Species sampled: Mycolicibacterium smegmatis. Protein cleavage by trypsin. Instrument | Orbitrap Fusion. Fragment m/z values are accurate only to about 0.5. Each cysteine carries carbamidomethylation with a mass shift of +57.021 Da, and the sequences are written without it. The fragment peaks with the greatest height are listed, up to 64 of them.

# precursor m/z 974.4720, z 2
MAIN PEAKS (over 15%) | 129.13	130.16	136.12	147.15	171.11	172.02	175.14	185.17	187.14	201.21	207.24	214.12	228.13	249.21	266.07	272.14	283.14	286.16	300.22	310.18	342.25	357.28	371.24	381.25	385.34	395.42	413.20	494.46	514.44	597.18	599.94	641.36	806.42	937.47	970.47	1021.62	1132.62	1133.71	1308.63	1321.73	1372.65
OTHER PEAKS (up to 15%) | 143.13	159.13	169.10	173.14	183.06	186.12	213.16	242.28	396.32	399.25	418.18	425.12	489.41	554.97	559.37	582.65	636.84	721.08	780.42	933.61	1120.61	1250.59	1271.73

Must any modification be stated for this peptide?
Yes. Modification(s): oxidation on M13.

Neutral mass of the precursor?
Neutral mass: 1946.929 Da; formula: (m/z − 1.00728) × 2.

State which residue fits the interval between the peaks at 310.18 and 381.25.
Observed 71.07, residue mass 71.04, matched to alanine (A).

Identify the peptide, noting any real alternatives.
NGQLYTSVDSELM(+15.99)LAYK, very high, 99%

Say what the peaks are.
129.13 = y1-H2O+; 136.12 = imm. Y; 147.15 = y1+; 172.02 = b2+; 272.14 = a3+; 283.14 = b3-NH3+; 300.22 = b3+; 310.18 = y2+; 381.25 = y3+; 413.20 = b4+; 494.46 = y4+; 641.36 = y5+; 970.47 = y8+; 1271.73 = y11+; 1372.65 = y12+

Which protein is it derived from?
Pyruvate dehydrogenase E1 component (aceE, A0R0B0), residues 575 to 591.

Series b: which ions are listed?
b2, b3 and b4.

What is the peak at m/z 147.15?
The signal at m/z 147.15 is annotated y1+: the last residue (K), charge 1+.